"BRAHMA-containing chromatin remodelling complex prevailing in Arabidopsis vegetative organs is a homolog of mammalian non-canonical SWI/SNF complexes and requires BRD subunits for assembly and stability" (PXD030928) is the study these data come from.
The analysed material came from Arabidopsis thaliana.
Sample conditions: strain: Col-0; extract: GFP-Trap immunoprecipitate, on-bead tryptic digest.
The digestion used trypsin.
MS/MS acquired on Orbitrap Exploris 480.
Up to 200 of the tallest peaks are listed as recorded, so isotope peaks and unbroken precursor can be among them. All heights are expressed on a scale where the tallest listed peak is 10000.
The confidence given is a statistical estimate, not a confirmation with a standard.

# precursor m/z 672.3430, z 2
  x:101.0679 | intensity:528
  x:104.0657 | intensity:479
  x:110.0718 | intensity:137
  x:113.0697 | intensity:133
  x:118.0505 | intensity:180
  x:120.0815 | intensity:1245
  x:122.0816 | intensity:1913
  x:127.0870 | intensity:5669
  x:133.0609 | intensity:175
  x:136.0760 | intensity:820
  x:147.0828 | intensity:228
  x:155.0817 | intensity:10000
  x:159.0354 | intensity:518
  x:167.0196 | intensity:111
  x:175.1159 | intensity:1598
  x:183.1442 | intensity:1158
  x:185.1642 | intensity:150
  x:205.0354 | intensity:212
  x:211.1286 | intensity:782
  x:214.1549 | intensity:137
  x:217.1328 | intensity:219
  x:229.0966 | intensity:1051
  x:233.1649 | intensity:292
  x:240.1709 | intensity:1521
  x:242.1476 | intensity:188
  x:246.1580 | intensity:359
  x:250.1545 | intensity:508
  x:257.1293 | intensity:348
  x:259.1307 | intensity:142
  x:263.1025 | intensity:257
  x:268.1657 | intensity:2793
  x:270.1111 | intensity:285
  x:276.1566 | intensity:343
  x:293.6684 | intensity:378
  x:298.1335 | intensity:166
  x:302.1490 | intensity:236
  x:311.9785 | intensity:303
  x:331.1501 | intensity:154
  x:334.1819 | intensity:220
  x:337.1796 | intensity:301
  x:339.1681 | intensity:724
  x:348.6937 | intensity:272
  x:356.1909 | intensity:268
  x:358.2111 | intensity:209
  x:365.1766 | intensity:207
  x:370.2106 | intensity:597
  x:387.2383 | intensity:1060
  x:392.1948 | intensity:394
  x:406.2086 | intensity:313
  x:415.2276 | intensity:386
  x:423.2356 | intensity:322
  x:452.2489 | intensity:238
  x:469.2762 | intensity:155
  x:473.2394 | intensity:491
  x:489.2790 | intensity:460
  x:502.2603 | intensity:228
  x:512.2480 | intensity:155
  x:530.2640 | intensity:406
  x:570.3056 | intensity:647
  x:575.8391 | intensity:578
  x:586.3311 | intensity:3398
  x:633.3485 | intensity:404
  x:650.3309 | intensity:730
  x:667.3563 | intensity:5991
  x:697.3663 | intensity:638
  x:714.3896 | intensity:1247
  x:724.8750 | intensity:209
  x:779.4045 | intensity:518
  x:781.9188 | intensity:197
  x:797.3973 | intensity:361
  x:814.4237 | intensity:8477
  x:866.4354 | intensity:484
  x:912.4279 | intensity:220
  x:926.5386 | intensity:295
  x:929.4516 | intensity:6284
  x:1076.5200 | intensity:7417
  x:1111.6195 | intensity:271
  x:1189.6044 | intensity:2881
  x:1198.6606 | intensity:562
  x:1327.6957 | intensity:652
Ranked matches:
* GPLFDFPFFTR | very strong, 99%
Mods: none
Molecular formula: C68H90N14O15
Calculated mass: 1342.6710 Da
Precursor error: +0.3 ppm
Bond coverage: 7 of 10
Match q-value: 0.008
Order taken from the database: G1-P2, F9-R11
Assigned peaks: 423.2356 is y3, 570.3056 is y4, 667.3563 is y5, 334.1819 is y5²⁺, 814.4237 is y6, 929.4516 is y7, 1076.5200 is y8, 1189.6044 is y9, 155.0817 is b2, 268.1657 is b3, 530.2640 is b5, 406.2086 is y3-NH3, 650.3309 is y5-NH3, 797.3973 is y6-NH3, 912.4279 is y7-NH3, 250.1545 is b3-H2O, 512.2480 is b5-H2O, 127.0870 is a2, 240.1709 is a3, 263.1025 is int(FD), 358.2111 is int(PLF), 392.1948 is int(FPF), 473.2394 is int(PLFD), 120.0815 is imm F